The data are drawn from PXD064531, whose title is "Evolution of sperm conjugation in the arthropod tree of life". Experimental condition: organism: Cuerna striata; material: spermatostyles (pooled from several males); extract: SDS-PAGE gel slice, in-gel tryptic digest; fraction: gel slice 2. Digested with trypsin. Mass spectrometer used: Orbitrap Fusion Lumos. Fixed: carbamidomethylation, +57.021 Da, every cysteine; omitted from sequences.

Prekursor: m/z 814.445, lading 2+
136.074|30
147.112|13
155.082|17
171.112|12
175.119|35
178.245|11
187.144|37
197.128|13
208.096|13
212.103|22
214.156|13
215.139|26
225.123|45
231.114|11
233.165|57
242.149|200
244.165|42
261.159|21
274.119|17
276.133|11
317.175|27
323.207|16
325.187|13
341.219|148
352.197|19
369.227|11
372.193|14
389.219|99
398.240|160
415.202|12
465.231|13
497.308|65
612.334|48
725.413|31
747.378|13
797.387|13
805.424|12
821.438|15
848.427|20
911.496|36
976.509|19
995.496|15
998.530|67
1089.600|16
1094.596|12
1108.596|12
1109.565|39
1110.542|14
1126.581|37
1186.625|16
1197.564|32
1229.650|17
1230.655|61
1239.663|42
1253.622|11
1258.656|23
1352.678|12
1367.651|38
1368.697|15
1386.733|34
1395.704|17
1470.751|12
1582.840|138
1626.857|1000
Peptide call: LQFLQSWIDVGPPK (high, 99%)
Modified residues: none; Calculated monoisotopic mass: 1626.8770 Da; Explained intensity: 39%; Source protein: Dynein heavy chain C-terminal domain-containing protein (g.3114, A0A1B6F9T9); Location: 344-357
Peak labels: y(1) 147.112; a(2) 214.156; b(2)-NH3 225.123; b(2) 242.149; y(2) 244.165; y(3)-H2O 323.207; y(3) 341.219; b(3)-NH3 372.193; b(3) 389.219; y(4) 398.240; y(5) 497.308; y(6) 612.334; y(7) 725.413; y(8) 911.496; y(9) 998.530; y(10)-NH3 1109.565; y(10) 1126.581; b(10) 1230.655; y(11) 1239.663; y(12) 1386.733